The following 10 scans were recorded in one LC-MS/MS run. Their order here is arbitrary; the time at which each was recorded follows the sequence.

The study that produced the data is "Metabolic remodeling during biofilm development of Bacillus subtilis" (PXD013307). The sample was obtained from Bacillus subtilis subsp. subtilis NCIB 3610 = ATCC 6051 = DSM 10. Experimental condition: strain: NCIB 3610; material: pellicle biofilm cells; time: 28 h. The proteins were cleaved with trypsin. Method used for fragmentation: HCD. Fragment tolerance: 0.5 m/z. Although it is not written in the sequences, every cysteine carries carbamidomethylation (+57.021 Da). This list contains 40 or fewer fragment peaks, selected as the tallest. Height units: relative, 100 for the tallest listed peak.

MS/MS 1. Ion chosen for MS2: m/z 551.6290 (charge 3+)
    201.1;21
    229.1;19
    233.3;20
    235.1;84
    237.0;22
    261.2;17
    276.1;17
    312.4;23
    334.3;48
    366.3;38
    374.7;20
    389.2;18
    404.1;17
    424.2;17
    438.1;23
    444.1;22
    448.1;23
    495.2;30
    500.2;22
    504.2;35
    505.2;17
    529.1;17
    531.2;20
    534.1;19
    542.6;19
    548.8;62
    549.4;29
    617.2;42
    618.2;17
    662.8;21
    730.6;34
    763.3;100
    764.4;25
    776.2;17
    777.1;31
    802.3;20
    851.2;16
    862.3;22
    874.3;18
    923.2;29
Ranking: {"TGLGHYFFIIDIEK": 0.99}
What each peak is: 276.1 y(2), 389.2 y(3), 504.2 y(4), 617.2 y(5), 730.6 y(6), 662.8 y(10)(2+), 923.2 b(8), 448.1 b(5)-H2O, 438.1 a(5), 776.2 b(7) or y(13)(2+), 618.2 y(5) 13C
Elution time: 55.4 minutes

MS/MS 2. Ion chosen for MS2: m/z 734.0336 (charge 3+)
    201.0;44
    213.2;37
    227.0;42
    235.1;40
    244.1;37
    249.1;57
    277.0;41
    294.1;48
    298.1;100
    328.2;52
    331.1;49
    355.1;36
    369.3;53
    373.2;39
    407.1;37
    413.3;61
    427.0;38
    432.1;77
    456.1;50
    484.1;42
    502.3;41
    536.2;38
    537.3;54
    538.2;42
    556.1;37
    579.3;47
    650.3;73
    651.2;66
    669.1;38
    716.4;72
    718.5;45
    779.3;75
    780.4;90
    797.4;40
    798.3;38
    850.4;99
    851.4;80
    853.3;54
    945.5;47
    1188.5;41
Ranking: {"APEASVLEFENYAEAFTALK": 0.99}
What each peak is: 331.1 y(3), 432.1 y(4), 579.3 y(5), 650.3 y(6), 779.3 y(7), 850.4 y(8), 298.1 b(3), 369.3 b(4), 456.1 b(5), 797.4 b(8), 537.3 b(10)(2+)
Elution time: 63.8 minutes

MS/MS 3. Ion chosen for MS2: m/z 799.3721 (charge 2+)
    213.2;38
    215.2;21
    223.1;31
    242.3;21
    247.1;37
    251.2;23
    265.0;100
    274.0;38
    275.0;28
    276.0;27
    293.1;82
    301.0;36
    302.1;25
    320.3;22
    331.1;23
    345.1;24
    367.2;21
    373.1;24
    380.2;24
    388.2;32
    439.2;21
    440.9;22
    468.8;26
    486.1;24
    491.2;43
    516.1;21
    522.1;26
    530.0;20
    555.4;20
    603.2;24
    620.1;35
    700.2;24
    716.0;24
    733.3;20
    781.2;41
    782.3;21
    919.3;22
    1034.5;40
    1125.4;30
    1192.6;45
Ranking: {"EYISADWIETNEK": 0.99}
What each peak is: 491.2 y(4), 620.1 y(5), 733.3 y(6), 367.2 y(6)(2+), 919.3 y(7), 1034.5 y(8), 1192.6 y(10), 293.1 b(2), 373.1 y(3)-NH3, 603.2 y(5)-NH3, 388.2 b(3)-H2O, 265.0 a(2)
Elution time: 41.5 minutes

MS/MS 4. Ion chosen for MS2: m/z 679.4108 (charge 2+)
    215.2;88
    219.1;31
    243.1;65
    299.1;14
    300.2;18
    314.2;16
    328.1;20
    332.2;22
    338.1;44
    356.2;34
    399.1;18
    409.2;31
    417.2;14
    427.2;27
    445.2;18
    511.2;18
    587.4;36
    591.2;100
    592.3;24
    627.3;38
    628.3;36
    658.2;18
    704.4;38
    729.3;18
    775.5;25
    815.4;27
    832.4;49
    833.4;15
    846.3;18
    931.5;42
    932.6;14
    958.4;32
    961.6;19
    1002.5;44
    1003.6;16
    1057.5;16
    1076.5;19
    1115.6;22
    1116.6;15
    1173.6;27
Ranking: {"EILAVQIPAYIK": 0.99}
What each peak is: 591.2 y(5), 704.4 y(6), 832.4 y(7), 417.2 y(7)(2+), 931.5 y(8), 1002.5 y(9), 1115.6 y(10), 243.1 b(2), 356.2 b(3), 427.2 b(4), 815.4 y(7)-NH3, 338.1 b(3)-H2O, 409.2 b(4)-H2O, 215.2 a(2), 328.1 a(3), 399.1 a(4), 592.3 y(5) 13C, 833.4 y(7) 13C, 932.6 y(8) 13C, 1003.6 y(9) 13C, 1116.6 y(10) 13C
Elution time: 52.4 minutes

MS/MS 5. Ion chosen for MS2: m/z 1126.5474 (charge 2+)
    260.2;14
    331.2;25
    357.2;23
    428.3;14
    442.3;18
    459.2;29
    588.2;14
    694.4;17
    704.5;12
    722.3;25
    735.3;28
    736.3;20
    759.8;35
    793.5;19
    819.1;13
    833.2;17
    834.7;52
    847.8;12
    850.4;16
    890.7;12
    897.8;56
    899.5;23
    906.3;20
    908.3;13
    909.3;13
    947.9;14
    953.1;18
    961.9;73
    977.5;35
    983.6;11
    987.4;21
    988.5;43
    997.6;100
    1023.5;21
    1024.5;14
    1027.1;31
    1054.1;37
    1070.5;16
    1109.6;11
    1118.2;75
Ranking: {"LSVGVEHADDLEHDFEQALK": 0.99}
What each peak is: 260.2 y(2), 331.2 y(3), 459.2 y(4), 588.2 y(5), 735.3 y(6), 850.4 y(7), 987.4 y(8), 834.7 y(14)(2+), 357.2 b(4), 722.3 b(7), 793.5 b(8), 908.3 b(9), 1023.5 b(10), 442.3 y(4)-NH3, 704.5 b(7)-H2O, 428.3 a(5), 694.4 a(7), 1024.5 b(10) 13C
Elution time: 47.8 minutes

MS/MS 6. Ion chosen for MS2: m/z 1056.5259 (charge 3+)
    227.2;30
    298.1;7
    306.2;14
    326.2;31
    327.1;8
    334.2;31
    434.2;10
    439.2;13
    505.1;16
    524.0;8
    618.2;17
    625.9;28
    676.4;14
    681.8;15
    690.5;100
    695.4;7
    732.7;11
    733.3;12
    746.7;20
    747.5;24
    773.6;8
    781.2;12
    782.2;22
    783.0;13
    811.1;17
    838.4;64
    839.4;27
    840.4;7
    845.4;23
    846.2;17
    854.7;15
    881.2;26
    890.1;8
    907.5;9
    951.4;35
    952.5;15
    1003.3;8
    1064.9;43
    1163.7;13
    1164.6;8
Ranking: {"FWVAEHHNNDEIAGSAPEVLLGYLAASTR": 0.99}
What each peak is: 434.2 y(4), 505.1 y(5), 618.2 y(6), 781.2 y(7), 838.4 y(8), 951.4 y(9), 1163.7 y(11), 695.4 y(13)(2+), 334.2 b(2), 907.5 b(7), 690.5 b(11)(2+), 746.7 b(12)(2+), 782.2 b(13)(2+), 811.1 b(14)(2+), 854.7 b(15)(2+), 890.1 b(16)(2+), 306.2 a(2), 625.9 b(10)(2+) or b(17)(3+), 1003.3 b(18)(2+) or b(8)-H2O, 1064.9 y(21)-H2O(2+) or y(10), 839.4 y(8) 13C, 952.5 y(9) 13C, 1164.6 y(11) 13C
Elution time: 59.8 minutes

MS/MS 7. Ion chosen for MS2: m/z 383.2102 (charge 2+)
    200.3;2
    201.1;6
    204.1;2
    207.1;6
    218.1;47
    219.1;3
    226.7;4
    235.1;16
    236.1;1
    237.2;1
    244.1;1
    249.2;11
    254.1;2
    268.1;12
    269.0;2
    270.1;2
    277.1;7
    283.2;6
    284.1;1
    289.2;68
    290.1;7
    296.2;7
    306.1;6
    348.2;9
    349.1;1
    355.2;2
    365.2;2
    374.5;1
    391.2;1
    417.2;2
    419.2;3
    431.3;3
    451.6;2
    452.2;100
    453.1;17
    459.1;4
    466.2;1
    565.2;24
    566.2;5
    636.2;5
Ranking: {"EAIYAAK": 0.98}
What each peak is: 218.1 y(2), 289.2 y(3), 452.2 y(4), 226.7 y(4)(2+), 565.2 y(5), 283.2 y(5)(2+), 636.2 y(6), 296.2 b(3)-H2O, 459.1 b(4)-H2O, 453.1 y(4) 13C, 566.2 y(5) 13C
Elution time: 20.4 minutes

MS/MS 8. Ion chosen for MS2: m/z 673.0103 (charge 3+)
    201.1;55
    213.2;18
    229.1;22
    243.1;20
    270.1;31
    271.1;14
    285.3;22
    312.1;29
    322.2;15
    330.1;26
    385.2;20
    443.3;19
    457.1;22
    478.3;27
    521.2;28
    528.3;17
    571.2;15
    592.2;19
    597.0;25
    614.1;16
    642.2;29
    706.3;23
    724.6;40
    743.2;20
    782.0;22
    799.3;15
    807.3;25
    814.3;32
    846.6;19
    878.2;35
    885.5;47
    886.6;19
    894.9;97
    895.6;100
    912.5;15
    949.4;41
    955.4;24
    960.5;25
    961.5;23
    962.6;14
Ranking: {"LSELQAANQIAATNAAQM(ox)R": 0.99}
What each peak is: 322.2 y(2), 521.2 y(4), 592.2 y(5), 706.3 y(6), 807.3 y(7), 878.2 y(8), 949.4 y(9), 201.1 b(2), 330.1 b(3), 443.3 b(4), 571.2 b(5), 642.2 b(6), 955.4 b(9), 478.3 b(9)(2+), 312.1 b(3)-H2O
Elution time: 35.0 minutes

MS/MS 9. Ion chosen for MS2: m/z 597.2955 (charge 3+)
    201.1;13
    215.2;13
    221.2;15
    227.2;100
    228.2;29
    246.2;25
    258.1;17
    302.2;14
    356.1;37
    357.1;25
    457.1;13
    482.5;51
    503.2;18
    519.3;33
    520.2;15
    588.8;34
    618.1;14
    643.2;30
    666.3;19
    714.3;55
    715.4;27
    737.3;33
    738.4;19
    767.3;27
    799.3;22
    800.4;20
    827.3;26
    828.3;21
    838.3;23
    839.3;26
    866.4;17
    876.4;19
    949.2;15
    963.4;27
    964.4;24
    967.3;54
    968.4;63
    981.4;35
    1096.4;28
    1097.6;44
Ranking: {"RWNGEALPESMPQFK": 0.99}
What each peak is: 519.3 y(4), 737.3 y(6), 866.4 y(7), 963.4 y(8), 482.5 y(8)(2+), 457.1 b(3), 258.1 b(4)(2+), 643.2 b(5), 714.3 b(6), 827.3 b(7), 520.2 y(4) 13C, 715.4 b(6) 13C, 738.4 y(6) 13C
Elution time: 40.3 minutes

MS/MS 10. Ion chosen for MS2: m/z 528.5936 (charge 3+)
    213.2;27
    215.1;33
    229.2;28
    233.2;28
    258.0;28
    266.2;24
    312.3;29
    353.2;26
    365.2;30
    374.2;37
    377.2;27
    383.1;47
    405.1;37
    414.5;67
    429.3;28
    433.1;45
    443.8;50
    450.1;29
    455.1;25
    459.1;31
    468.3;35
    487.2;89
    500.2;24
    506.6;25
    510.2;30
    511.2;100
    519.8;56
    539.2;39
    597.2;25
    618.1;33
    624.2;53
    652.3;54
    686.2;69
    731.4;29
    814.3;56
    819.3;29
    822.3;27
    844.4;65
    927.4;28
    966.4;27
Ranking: {"RGCLMSGGLINYDK": 0.99}
What each peak is: 213.2 y(3)(2+), 539.2 y(4), 652.3 y(5), 383.1 y(6)(2+), 822.3 y(7), 966.4 y(9), 686.2 y(12)(2+), 374.2 b(3), 487.2 b(4), 618.1 b(5), 353.2 b(6)(2+), 819.3 b(8), 597.2 y(11)-NH3(2+) or y(11)-H2O(2+)
Elution time: 35.3 minutes